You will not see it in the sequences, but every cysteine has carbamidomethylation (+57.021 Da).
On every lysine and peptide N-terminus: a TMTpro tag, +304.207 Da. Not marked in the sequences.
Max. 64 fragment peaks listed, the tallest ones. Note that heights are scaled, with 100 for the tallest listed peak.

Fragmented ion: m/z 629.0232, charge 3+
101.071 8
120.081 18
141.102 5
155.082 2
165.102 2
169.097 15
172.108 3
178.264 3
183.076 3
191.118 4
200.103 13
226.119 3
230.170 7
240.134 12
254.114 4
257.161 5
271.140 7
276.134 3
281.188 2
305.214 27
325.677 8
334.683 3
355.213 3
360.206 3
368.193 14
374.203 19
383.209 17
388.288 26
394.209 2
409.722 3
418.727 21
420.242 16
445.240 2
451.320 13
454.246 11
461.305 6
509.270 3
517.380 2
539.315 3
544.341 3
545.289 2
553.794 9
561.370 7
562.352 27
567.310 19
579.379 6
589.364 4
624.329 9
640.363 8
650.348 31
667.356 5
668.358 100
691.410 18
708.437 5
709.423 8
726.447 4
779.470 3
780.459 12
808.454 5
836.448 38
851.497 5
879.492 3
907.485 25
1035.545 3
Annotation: -
Putative peptide: none found
Observed mass: 1884.048 Da

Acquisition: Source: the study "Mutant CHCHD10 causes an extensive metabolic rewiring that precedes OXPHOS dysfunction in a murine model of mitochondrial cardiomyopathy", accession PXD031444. Organism of origin: Mus musculus. The proteins had been digested by trypsin. The spectra come from Orbitrap Fusion Lumos, and fragmentation was by HCD.